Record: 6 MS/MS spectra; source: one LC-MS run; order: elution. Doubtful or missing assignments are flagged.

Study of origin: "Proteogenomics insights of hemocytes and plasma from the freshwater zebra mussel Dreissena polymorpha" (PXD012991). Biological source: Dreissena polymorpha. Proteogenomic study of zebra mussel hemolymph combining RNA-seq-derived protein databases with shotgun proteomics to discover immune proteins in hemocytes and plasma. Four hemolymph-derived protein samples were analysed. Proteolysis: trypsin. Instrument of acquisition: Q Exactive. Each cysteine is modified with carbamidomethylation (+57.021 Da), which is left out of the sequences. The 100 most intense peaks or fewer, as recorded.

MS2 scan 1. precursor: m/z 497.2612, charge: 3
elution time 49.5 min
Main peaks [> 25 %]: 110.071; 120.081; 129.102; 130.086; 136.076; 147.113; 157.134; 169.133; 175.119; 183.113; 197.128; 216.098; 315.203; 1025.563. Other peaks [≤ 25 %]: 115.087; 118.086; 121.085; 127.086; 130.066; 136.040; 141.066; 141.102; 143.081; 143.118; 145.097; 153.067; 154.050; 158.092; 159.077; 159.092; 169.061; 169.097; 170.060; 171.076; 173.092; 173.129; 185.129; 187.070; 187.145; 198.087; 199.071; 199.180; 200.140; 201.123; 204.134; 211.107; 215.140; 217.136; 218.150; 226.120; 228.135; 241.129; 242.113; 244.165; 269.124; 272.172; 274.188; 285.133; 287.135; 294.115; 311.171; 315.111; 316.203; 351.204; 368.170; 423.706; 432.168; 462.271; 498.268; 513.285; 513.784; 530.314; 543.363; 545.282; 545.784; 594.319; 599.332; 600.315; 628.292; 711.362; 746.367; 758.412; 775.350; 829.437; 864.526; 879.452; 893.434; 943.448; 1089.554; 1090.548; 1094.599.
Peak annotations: 147.113 y1 +K, 218.150 y2 +A, 315.203 y3 +P, 462.271 y4 +F, 599.332 y5 +H, 746.367 y6 +M(ox), 893.434 y7 +F, 1089.554 y9 +PV, 545.282 y9(2+), 228.135 b2 +IN, 129.102 y1-H2O, 130.086 y1-NH3, 201.123 y2-NH3, 829.437 y7-CH4SO, 1025.563 y9-CH4SO, 513.285 y9-CH4SO(2+), 211.107 b2-NH3, 311.171 b3-H2O, 200.140 a2, 269.124 int. NTA-H2O, 287.135 int. NTA, 432.168 int. FM(ox)H, 628.292 int. PVFM(ox)H, 110.071 imm H, 120.081 imm F, 121.085 imm F iso1, 316.203 y3 iso1, 513.784 y9-CH4SO(2+) iso1, 545.784 y9(2+) iso1, 1090.548 y9 iso1
Candidates, best first:
1) INTAPVFM(ox)HFPAK at M+1 | firm
Mods: oxidation on M8

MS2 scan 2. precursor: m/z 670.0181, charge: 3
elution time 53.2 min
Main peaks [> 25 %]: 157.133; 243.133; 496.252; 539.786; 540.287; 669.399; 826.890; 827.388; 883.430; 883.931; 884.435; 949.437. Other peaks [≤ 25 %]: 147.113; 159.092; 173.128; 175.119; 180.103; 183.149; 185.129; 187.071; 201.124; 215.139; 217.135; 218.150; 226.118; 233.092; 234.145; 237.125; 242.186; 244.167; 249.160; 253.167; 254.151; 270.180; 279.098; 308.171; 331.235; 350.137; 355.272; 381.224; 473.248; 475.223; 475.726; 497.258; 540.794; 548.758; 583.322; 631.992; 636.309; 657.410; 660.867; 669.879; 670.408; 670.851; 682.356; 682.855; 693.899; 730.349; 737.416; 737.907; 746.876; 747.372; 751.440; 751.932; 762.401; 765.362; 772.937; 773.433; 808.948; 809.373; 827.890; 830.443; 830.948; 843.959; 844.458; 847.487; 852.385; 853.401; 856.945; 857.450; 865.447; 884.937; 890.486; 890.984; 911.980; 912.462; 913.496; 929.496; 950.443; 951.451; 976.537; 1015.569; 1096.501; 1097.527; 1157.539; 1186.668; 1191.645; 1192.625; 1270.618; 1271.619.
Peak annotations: 175.119 y1 +R, 496.252 y4 +YSA, 809.373 y7 +PTD, 539.786 y9(2+) +LR, 682.356 y12(2+) +AVD, 746.876 y13(2+) +E, 826.890 y14(2+) +C, 883.430 y15(2+) +I, 631.992 y16(3+) +K, 242.186 b2 +LK, 355.272 b3 +I, 912.462 b8-NH3, 497.258 y4 iso1, 540.287 y9(2+) iso1, 540.794 y9(2+) iso2, 682.855 y12(2+) iso1, 747.372 y13(2+) iso1, 827.388 y14(2+) iso1, 827.890 y14(2+) iso2, 883.931 y15(2+) iso1, 884.435 y15(2+) iso2, 884.937 y15(2+) iso3
Candidates, best first:
1) LKICEAVDLRPTDYSAR at M+1 | firm
Mods: only the fixed ones

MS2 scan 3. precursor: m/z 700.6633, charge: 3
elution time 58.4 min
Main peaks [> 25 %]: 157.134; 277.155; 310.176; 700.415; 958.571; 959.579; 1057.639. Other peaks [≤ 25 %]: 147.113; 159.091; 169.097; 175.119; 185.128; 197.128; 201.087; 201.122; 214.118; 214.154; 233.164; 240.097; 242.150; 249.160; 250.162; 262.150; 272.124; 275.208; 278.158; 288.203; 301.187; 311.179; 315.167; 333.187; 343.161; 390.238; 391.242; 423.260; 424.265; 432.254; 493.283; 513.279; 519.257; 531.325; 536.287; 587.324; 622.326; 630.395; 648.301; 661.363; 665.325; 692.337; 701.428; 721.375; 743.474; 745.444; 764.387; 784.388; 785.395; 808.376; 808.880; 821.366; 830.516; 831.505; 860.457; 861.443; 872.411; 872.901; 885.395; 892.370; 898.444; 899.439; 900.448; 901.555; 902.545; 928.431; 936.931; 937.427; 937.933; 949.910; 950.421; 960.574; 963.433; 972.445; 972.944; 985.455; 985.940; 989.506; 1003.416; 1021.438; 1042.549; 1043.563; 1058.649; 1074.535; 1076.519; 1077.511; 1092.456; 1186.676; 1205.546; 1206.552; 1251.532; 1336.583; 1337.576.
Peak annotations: 147.113 y1 +K, 275.208 y2 +K, 860.457 y8, 989.506 y9 +E, 242.150 b2 +QL, 1092.456 b9-H2O, 214.154 a2, 159.091 imm W
Candidates, best first:
1) QLYEGFENEEDGGLGWKK at M+1 | fair

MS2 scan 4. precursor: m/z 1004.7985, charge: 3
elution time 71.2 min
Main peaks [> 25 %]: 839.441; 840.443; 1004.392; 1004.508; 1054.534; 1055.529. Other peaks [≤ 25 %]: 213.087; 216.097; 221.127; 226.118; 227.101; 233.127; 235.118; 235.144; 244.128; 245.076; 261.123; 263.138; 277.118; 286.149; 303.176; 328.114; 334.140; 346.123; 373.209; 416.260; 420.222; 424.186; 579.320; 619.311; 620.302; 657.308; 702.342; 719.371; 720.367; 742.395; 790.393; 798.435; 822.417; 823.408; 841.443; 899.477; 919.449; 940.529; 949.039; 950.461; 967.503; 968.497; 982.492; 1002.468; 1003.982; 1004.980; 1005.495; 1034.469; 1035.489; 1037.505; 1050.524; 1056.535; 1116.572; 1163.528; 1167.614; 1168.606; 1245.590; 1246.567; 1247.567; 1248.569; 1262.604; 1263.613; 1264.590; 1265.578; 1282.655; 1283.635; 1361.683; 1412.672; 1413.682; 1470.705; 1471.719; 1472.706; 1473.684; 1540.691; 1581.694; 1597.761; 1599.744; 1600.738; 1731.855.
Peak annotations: 303.176 y2 +QR, 416.260 y3 +L, 579.320 y4 +Y, 742.395 y5 +Y, 839.441 y6 +P, 420.222 y6(2+), 967.503 y7 +Q, 1054.534 y8 +S, 1167.614 y9 +I, 1282.655 y10 +D, 1413.682 y11 +M, 1470.705 y12 +G, 1599.744 y13 +E, 263.138 b2 +YV, 620.302 b5 +DKN, 719.371 b6 +V, 790.393 b7 +A, 919.449 b8 +E, 1034.469 b9 +D, 1163.528 b10 +E, 1264.590 b11 +T, 1540.691 b13 +FE, 286.149 y2-NH3, 822.417 y6-NH3, 950.461 y7-NH3, 1037.505 y8-NH3, 702.342 b6-NH3, 1246.567 b11-H2O, 235.144 a2, 216.097 int. SQ, 226.118 int. QP, 233.127 int. PY-CO, 244.128 int. DK, 245.076 int. ED, 261.123 int. PY, 277.118 int. FE, 328.114 int. DET-H2O, 334.140 int. FEG, 346.123 int. DET, 424.186 int. PYY, 840.443 y6 iso1, 841.443 y6 iso2, 968.497 y7 iso1, 1055.529 y8 iso1, 1056.535 y8 iso2, 1247.567 b11-H2O iso1, 1248.569 b11-H2O iso2, 1471.719 y12 iso1, 1600.738 y13 iso1
Candidates, best first:
1) YVDKNVAEDETFEGMDISQPYYLQR at M+2 | firm
Mods: none

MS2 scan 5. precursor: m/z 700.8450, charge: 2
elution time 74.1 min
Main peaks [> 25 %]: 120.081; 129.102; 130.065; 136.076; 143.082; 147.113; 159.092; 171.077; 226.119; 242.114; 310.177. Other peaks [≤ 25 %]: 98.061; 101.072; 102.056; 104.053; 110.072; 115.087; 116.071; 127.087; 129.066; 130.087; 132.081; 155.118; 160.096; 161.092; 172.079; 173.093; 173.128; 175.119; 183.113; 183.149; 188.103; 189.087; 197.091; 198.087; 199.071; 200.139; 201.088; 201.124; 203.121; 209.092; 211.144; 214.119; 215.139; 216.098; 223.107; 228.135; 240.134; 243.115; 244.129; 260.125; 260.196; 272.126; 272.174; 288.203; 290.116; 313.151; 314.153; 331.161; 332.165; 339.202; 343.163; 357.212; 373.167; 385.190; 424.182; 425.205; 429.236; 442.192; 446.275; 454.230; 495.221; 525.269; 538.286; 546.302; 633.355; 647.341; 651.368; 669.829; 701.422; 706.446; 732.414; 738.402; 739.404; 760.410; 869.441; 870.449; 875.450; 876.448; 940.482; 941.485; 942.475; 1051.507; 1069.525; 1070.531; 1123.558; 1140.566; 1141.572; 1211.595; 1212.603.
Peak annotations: 310.177 y2 +KY, 425.205 y3 +D, 538.286 y4 +L, 651.368 y5 +L, 738.402 y6 +S, 869.441 y7 +M, 940.482 y8 +A, 1069.525 y9 +E, 1140.566 y10 +A, 1211.595 y11 +A, 189.087 b2 +ST, 260.125 b3 +A, 331.161 b4 +A, 633.355 y5-H2O, 1051.507 y9-H2O, 171.077 b2-H2O, 242.114 b3-H2O, 313.151 b4-H2O, 442.192 b5-H2O, 161.092 a2, 226.119 int. TAA-H2O, 244.129 int. TAA, 272.126 int. AAE, 290.116 int. AMS, 314.153 int. MSL-H2O, 332.165 int. MSL, 343.163 int. AAEA, 357.212 int. LDK, 429.236 int. SLLD, 102.056 imm E, 104.053 imm M, 136.076 imm Y, 172.079 b2-H2O iso1, 243.115 b3-H2O iso1, 739.404 y6 iso1, 870.449 y7 iso1, 941.485 y8 iso1, 1070.531 y9 iso1, 1141.572 y10 iso1, 1212.603 y11 iso1
Candidates, best first:
1) STAAEAMSLLDKY at M+1 | firm
Mods: none

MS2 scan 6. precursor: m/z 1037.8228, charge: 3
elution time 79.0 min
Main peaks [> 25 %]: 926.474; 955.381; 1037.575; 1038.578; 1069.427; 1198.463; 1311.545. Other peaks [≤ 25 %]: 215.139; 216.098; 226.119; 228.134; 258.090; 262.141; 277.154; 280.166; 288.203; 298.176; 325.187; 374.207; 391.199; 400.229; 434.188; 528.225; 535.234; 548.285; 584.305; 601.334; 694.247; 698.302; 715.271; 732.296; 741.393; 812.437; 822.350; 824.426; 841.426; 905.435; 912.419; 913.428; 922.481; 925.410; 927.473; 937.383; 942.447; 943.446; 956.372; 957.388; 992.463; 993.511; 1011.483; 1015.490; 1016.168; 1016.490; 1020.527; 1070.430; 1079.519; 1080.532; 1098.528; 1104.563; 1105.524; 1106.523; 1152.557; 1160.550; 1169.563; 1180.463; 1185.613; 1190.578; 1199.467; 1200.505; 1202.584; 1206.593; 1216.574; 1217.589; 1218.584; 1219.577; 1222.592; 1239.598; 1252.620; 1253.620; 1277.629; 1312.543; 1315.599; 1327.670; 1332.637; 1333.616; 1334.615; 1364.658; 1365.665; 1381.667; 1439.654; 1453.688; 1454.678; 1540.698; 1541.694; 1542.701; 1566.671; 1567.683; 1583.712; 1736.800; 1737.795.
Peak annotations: 922.481 y8, 993.511 y9 +A, 1252.620 y11 +MQ, 1381.667 y12 +E, 741.393 b6, 812.437 b7 +A, 926.474 b8 +N, 1152.557 b10 +PE, 1239.598 b11 +S, 1453.688 b13 +VD, 1104.563 y10-NH3, 1364.658 y12-NH3, 1222.592 b11-NH3, 1583.712 b14-NH3, 927.473 b8 iso1, 1253.620 y11 iso1, 1365.665 y12-NH3 iso1
Candidates, best first:
1) LRNDLEANPESVDFEEMQAYDVADLVK at M+1 | good
Mods: none